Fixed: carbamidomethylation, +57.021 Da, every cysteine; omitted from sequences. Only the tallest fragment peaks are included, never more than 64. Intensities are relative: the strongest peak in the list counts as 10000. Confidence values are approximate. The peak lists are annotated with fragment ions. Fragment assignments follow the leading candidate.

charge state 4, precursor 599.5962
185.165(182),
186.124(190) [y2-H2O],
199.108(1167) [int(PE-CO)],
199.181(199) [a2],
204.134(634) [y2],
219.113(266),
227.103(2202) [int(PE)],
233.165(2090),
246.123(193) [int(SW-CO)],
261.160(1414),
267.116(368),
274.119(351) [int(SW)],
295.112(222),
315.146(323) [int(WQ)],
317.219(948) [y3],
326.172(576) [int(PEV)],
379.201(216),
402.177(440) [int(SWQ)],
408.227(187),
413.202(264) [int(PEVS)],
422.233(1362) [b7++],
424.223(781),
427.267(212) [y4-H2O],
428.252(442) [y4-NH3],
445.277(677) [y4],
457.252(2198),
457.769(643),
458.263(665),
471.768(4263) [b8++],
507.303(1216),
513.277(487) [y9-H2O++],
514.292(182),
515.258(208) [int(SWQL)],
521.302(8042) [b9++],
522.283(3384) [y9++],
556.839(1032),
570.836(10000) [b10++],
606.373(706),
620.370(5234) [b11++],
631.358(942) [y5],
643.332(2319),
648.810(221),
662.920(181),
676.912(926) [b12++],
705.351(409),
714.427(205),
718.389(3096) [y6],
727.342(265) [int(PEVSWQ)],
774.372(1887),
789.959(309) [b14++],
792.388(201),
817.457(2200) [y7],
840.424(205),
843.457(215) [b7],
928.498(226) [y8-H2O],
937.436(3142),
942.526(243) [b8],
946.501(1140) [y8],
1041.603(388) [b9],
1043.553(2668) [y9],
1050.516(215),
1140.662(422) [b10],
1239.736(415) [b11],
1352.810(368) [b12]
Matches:
- LIHRGHEVVVVIPEVSWQLGK	confident
Mods: none
Precursor error: +0.9 ppm
Explained intensity: 72%
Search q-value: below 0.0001
Neutral mass: 2394.356 Da

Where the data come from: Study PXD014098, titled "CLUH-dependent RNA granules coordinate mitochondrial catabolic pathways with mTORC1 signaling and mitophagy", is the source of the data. The sample was prepared from Mus musculus. Experimental condition: material: primary hepatocytes; genotype: liver-specific Cluh knockout. Cleaved with trypsin. The instrument was Q Exactive, and the fragmentation method was HCD.